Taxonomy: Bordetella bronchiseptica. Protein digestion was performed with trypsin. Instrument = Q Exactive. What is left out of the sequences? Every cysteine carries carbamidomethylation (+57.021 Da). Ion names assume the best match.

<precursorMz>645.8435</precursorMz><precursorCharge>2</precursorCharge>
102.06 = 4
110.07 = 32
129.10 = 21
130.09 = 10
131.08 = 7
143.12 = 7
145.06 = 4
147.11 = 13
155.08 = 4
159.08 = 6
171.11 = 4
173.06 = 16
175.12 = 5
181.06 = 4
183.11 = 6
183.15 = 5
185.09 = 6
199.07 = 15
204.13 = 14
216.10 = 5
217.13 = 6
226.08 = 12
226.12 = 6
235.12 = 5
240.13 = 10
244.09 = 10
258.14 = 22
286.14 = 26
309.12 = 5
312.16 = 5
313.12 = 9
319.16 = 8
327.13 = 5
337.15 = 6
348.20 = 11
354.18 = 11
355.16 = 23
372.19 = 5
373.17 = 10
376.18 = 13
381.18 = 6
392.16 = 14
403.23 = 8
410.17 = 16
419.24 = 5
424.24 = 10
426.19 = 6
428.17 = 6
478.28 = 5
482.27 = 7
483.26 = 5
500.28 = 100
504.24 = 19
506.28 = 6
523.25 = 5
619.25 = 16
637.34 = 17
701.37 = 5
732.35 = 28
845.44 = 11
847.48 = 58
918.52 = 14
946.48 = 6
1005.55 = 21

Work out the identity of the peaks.
m/z 110.07: imm H
m/z 129.10: y1-H2O
m/z 130.09: y1-NH3
m/z 131.08: int. SA-CO
m/z 143.12: int. GL-CO
m/z 145.06: a2
m/z 147.11: y1
m/z 155.08: int. PG
m/z 159.08: int. SA
m/z 171.11: int. GL
m/z 173.06: b2
m/z 226.12: int. PGA
m/z 235.12: int. HP
m/z 258.14: a3
m/z 286.14: b3
m/z 348.20: int. PLH
m/z 354.18: int. PGAQ
m/z 355.16: b4-H2O
m/z 373.17: b4
m/z 403.23: y4
m/z 419.24: int. APLH
m/z 424.24: y8 2+
m/z 426.19: b5-H2O
m/z 483.26: y5-NH3
m/z 500.28: y5
m/z 523.25: b6-H2O
m/z 637.34: y6
m/z 847.48: y8
m/z 918.52: y9
m/z 1005.55: y10

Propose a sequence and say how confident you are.
1. N[Deamidated]GLSAPLHPGAQK - 98%

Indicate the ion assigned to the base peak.
Peak m/z 500.28 -> y5: the last 5 residues (PGAQK), charge 1+.

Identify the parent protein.
TRAP transporter solute receptor, TAXI family (L490_3055, A0ABR4RBG6), residues 314 to 326.